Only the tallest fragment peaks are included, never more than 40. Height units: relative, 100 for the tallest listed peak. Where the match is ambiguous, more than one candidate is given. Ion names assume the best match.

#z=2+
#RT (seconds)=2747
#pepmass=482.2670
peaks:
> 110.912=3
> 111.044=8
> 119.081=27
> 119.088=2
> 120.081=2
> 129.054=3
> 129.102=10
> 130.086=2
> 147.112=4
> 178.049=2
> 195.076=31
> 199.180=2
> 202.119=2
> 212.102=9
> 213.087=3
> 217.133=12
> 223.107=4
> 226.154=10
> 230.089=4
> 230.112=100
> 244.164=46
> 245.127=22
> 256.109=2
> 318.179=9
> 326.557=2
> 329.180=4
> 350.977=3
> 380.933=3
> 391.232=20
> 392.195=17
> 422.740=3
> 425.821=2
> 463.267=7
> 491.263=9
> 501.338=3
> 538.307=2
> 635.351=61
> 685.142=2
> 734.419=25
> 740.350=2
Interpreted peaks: y1 at 147.112 | y2 at 244.164 | y3 at 391.232 | y5 at 635.351 | y5^2 at 318.179 | y6 at 734.419 | b2 at 230.112 | b3 at 329.180 | y1-18 at 129.102 | y1-17 at 130.086 | y2-18 at 226.154 | b2-18 at 212.102 | b2-17 at 213.087 | a2 at 202.119 | PF-28 internal at 217.133 | PF internal at 245.127 | PFF internal at 392.195 | VPFF internal at 491.263 | F immonium at 120.081
Possible sequences:
1. TQVPFFPK (confidence 99%)
Mods: none; Cleavages seen: 5 of 7; Source protein: Coiled-coil domain-containing protein 158 (CCDC158, Q5M9N0); Protein positions: 49-56; Organism: Homo sapiens; Order taken from the database: T1-Q2, P4-F5

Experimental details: Taxonomy: Homo sapiens. Fragment ions were generated by HCD.